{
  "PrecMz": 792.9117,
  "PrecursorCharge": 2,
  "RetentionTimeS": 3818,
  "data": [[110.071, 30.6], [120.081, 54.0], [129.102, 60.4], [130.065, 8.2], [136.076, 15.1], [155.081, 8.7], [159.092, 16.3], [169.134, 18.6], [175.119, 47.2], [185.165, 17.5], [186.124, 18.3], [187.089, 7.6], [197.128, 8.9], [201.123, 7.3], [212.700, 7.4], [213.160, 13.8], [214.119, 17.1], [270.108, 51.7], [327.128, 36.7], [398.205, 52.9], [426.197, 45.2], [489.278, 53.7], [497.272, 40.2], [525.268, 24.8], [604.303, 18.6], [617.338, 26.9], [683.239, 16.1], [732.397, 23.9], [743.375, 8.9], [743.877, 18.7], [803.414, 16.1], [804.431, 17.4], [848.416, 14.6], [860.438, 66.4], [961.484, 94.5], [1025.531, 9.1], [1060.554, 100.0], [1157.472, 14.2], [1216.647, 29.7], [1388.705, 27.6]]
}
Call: VPGDGVVTGWGTINGR
Match confidence: 99%
Alternative assignments: none
Mods: none
Formula: C69H109N21O22
Theoretical neutral mass: 1583.8056 Da
Precursor mass error: +2.0 ppm
Matched intensity: 63%
Bond coverage: 10 of 15
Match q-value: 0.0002
Measured neutral mass: 1583.809 Da
Residues whose order the peaks leave open: G3-D4, G11-G15
Ion assignments:
ion	m/z
y1	175.119
y6	617.338
y7	803.414
y8	860.438
y9	961.484
y10	1060.554
y12	1216.647
y14	1388.705
y15^2	743.375
b2	197.128
b5	426.197
b6	525.268
a2	169.134
a5	398.205
a6	497.272
int PG	155.081
int VT	201.123
int PGD	270.108
int PGDG	327.128
Imm-W	159.092

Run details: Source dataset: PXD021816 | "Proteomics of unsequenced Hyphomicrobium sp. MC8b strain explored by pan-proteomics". This one is from Hyphomicrobium sp. MC8b. Sample details: strain: MC8b; material: cells; medium: mineral minimal medium; time: exponential phase; genome: PRJEB40967. The protein sample was treated with trypsin for digestion. Measurements were performed with Q Exactive HF as the instrument.